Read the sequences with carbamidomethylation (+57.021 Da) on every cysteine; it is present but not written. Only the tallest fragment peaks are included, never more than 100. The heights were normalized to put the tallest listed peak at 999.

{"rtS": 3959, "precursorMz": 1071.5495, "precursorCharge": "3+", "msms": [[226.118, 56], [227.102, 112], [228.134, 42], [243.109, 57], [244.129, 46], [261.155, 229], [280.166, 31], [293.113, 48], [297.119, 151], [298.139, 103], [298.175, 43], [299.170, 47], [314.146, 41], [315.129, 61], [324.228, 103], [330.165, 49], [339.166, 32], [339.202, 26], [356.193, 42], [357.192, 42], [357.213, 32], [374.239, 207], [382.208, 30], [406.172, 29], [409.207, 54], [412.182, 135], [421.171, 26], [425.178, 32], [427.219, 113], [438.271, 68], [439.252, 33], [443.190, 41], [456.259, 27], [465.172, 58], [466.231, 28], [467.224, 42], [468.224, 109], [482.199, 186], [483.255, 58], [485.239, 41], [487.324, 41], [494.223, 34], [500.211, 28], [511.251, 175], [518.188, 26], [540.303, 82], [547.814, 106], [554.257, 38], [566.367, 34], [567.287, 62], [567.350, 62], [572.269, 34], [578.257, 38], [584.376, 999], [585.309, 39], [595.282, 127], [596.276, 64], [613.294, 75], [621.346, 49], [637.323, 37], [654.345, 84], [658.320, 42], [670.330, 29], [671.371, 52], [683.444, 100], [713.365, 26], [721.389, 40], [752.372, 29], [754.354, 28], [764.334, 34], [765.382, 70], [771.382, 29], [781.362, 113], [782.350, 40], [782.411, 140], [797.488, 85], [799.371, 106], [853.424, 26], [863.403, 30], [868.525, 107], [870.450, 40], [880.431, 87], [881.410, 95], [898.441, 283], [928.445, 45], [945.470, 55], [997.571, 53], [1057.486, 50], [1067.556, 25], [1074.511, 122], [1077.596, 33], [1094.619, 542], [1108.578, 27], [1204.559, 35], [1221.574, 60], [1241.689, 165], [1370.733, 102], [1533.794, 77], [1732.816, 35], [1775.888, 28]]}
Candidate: EGQQGLWVPISELNQYEFPEANVPILNK
Estimated probability: 99%
Theoretical neutral mass: 3211.6190 Da; Share of listed intensity explained: 77%; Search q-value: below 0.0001; Source protein: 8-oxo-dGTP diphosphatase (mutT, B6ELG7); Precursor neutral mass: 3211.627 Da; Residues the ladder does not order: E1-Q3, P9-I10, S11-L13, N14-Q15, N27-K28
Peaks accounted for: {"y2": 261.155, "y3": 374.239, "y4": 487.324, "y5": 584.376, "y6": 683.444, "y7": 797.488, "y8": 868.525, "y9": 997.571, "y10": 1094.619, "y10++": 547.814, "y11": 1241.689, "y11++": 621.346, "y12": 1370.733, "y13": 1533.794, "y15": 1775.888, "b3": 315.129, "b4": 443.190, "b5": 500.211, "b6": 613.294, "b7": 799.371, "b8": 898.441, "b10": 1108.578, "y2-NH3": 244.129, "y3-NH3": 357.213, "y5-NH3": 567.350, "y10-NH3": 1077.596, "b3-H2O": 297.119, "b4-H2O": 425.178, "b5-H2O": 482.199, "b6-H2O": 595.282, "b7-H2O": 781.362, "b7-NH3": 782.350, "b8-H2O": 880.431, "b8-NH3": 881.410, "a7": 771.382, "a8": 870.450, "internal PE": 227.102, "internal LN": 228.134, "internal NQ": 243.109, "internal PIS-H2O": 280.166, "internal YE": 293.113, "internal PEA": 298.139, "internal PIS": 298.175, "internal QGL": 299.170, "internal GQQ": 314.146, "internal PIL": 324.228, "internal ISE": 330.165, "internal LNQ": 356.193, "internal GLW": 357.192, "internal ANVP": 382.208, "internal NQY": 406.172, "internal PEAN": 412.182, "internal QYE": 421.171, "internal PISE": 427.219, "internal PILN": 438.271, "internal GLWV": 456.259, "internal ELNQ": 485.239, "internal PEANV": 511.251, "internal PISEL": 540.303, "internal PISELN": 654.345}

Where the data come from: Source organism: Aliivibrio salmonicida LFI1238. Sample conditions: strain: LFI1238; medium: minimal medium with 1% beta-chitin as sole carbon source; time: mid-exponential phase. Proteins were cut into peptides with trypsin. Instrument and fragmentation method: Q Exactive, HCD.